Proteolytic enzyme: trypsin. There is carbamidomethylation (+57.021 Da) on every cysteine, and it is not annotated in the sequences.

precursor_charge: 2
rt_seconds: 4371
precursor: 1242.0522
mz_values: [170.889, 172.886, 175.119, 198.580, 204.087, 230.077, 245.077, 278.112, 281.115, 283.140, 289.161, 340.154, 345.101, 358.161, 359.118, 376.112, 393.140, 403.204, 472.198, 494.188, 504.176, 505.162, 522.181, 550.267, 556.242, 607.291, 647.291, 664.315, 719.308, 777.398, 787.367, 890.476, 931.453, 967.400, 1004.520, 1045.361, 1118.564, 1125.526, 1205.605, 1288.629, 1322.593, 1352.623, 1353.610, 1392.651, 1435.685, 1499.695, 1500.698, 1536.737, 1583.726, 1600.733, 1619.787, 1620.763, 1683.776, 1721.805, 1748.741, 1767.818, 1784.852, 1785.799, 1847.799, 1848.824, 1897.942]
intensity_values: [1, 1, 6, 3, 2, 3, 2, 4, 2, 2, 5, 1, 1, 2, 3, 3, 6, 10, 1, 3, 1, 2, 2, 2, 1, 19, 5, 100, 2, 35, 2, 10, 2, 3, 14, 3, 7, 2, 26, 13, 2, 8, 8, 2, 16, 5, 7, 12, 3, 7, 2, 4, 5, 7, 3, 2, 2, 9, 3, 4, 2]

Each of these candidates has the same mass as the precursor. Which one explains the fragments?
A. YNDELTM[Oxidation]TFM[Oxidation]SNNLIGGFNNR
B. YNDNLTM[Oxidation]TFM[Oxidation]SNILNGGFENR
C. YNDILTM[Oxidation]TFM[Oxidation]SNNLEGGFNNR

A (YNDELTM[Oxidation]TFM[Oxidation]SNNLIGGFNNR). Matching the b and y ions to the spectrum gives 18 for A, 4 for B and 8 for C.

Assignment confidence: secure
Interpreted peaks: y6 at 664.32, y7 at 777.40, y11 at 1205.61, y5 at 607.29, y9 at 1004.52, y12-CH4SO at 1288.63, y3 at 403.20, y8 at 890.48, y12 at 1352.62, y14 at 1600.73, y13 isotope at 1500.70, y10 at 1118.56, y1 at 175.12, b3 at 393.14, y13 at 1499.70, y15-CH4SO at 1683.78, y2 at 289.16, y6-NH3 at 647.29, b2 at 278.11, y16 at 1848.82, a4 at 494.19, b3-NH3 at 376.11, NDE internal at 359.12, y14-NH3 at 1583.73, ND internal at 230.08, DE internal at 245.08, DEL internal at 358.16, y4 at 550.27, b4 at 522.18, b4-NH3 at 505.16, b4-H2O at 504.18, NDEL internal at 472.20